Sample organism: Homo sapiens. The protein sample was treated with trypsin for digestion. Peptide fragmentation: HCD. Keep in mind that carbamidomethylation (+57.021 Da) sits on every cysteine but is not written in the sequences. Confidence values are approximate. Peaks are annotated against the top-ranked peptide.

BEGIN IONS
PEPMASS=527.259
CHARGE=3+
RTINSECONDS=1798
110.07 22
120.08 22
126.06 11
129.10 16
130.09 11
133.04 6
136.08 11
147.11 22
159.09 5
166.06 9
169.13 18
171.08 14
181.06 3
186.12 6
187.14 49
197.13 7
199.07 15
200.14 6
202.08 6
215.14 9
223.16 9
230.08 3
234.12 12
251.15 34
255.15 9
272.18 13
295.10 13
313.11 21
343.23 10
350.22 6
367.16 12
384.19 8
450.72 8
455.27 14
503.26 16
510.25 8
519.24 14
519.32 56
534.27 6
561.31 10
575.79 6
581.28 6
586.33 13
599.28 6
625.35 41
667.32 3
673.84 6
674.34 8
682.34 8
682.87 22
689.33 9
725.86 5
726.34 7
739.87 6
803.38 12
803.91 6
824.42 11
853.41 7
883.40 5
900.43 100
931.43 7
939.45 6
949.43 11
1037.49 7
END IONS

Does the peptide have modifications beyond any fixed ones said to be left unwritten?
No, none to report.

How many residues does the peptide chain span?
14 amino acid residues.

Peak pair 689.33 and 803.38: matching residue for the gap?
The interval measures 114.05 and matches asparagine (N), residue mass 114.04.

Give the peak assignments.
mz,ion
147.11,y1
343.23,y3
503.26,y4
689.33,y6
803.38,y7
900.43,y8
450.72,y8++
1037.49,y9
519.24,y9++
575.79,y10++
682.34,y12++
725.86,y13++
129.10,y1-H2O
130.09,y1-NH3
883.40,y8-NH3
510.25,y9-H2O++
199.07,b2-H2O
313.11,b3-H2O
931.43,b9-NH3
350.22,internal VLH
110.07,immonium H
133.04,immonium C(cam)

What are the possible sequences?
ESNVLHPNGECPVK, very high, 99%

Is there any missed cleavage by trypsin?
It has none.